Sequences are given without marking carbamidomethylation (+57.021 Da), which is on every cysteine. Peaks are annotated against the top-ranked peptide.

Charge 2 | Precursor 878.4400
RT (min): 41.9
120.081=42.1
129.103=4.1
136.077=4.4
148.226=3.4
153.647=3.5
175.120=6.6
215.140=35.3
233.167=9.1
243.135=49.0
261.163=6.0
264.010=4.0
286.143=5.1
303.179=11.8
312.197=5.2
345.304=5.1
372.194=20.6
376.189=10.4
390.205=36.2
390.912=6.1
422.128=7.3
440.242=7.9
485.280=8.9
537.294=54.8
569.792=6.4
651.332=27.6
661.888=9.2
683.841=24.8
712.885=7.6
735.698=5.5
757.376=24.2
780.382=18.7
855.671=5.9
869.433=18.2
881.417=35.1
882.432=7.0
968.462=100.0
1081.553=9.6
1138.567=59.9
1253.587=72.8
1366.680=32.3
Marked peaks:
120.081: imm(F)
175.120: y1+
215.140: a2+
233.167: internal LF-CO
243.135: b2+
261.163: internal LF
286.143: internal LDG
303.179: y3+
372.194: b3-H2O+
376.189: internal FLD
390.205: b3+
440.242: y4+
485.280: b4-H2O+
537.294: y5+
569.792: y11++
651.332: y6+
683.841: y13++
757.376: y14++
780.382: y7+
869.433: parent-H2O++
881.417: y8+
968.462: y9+
1081.553: y10+
1138.567: y11+
1253.587: y12+
1366.680: y13+
Proposed peptide: ELFLDGLSTENPHGAR 99%
Mods: none
Formula: C76H118N22O26
Share of listed intensity explained: 90%
Bonds covered: 13 of 15
From protein: Tetratricopeptide repeat protein 4 (TTC4, O95801)
Position in protein: 250-265
Organism: Homo sapiens
Neutral mass: 1754.865 Da

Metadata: The specimen is from Homo sapiens. Ions fragmented via HCD.